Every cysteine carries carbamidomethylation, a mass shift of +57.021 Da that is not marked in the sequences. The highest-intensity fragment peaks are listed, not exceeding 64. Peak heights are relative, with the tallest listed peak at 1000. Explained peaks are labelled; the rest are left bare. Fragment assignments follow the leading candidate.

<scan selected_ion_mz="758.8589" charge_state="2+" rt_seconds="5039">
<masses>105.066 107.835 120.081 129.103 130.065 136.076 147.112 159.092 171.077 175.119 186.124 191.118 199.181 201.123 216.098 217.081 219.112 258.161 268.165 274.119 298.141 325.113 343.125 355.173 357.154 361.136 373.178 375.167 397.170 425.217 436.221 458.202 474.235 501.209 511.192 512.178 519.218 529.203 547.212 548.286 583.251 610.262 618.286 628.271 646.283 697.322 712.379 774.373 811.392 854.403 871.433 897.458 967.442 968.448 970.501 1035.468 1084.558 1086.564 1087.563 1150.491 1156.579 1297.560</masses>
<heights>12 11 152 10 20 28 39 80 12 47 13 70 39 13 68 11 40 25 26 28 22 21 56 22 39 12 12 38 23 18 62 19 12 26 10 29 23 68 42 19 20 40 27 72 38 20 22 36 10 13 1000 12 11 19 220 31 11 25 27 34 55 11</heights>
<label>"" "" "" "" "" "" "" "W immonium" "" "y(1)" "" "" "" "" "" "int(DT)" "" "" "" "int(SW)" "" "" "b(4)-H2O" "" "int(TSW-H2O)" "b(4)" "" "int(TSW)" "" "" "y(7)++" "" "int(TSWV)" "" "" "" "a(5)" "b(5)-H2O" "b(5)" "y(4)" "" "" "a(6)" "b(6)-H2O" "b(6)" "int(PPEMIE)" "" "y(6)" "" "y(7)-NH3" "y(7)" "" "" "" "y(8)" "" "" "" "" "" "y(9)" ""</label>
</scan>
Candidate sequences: {"GDTSWVPPEMIER": "99%"}
Modifications: none; Chemical formula: C66H101N17O22S; Calculated monoisotopic mass: 1515.7028 Da; Mass error: +0.3 ppm; Share of listed intensity explained: 66%; Bonds covered: 6 of 12; Organism: Escherichia coli; Observed mass: 1515.703 Da; Residues whose order the peaks leave open: G1-S4, P8-E9, M10-E12

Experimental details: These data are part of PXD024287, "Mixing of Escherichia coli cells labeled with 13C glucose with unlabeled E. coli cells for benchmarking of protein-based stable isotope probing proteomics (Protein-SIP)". Sample: Escherichia coli. Digest: trypsin. Instrument used: Q Exactive Plus. Fragmentation used: HCD.